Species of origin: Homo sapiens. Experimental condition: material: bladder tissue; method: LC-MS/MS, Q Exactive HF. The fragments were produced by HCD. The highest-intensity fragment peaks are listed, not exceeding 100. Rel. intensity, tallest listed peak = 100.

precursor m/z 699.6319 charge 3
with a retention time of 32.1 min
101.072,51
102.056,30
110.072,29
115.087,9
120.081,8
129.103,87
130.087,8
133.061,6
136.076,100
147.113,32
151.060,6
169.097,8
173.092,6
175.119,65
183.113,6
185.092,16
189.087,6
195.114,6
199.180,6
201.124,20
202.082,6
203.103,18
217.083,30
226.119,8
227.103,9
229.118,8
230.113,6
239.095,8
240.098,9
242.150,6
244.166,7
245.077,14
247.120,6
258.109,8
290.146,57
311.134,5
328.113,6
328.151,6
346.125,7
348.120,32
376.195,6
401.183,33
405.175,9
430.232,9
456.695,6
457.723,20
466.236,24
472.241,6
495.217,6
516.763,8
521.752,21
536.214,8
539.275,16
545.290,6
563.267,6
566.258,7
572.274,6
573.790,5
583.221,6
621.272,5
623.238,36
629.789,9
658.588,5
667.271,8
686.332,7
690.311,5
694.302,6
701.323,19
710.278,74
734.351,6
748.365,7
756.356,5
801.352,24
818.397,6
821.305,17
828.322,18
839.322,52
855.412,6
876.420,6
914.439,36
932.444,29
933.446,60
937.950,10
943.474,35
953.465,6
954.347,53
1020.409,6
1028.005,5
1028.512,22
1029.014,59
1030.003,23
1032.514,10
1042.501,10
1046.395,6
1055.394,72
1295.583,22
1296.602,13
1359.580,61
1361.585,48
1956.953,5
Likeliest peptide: GAYKHEDLQTDESSMDDR
Estimated confidence: 99%
Chemical formula: C84H129N25O36S
Species: Homo sapiens
Residues the ladder does not order: G1-E6
Explained peaks: 101.072 a2, 102.056 immonium E, 110.072 immonium H, 136.076 immonium Y, 175.119 y1, 189.087 int(TD-CO), 201.124 int(DL-CO), 217.083 int(TD), 229.118 int(DL), 230.113 int(QT), 242.150 int(LQ), 245.077 int(ED), 290.146 y2, 328.113 int(TDE-H2O), 346.125 int(TDE), 401.183 b7 2+, 405.175 y3, 457.723 b8 2+, 495.217 int(HEDL), 521.752 b9 2+, 536.214 y4, 539.275 b5-H2O, 563.267 b10-H2O 2+, 572.274 b10 2+, 583.221 y10-H2O 2+, 621.272 b11-NH3 2+, 629.789 b11 2+, 686.332 b6, 710.278 y6, 801.352 b7, 821.305 y7-H2O, 839.322 y7, 914.439 b8, 954.347 y8, 1042.501 b9, 1055.394 y9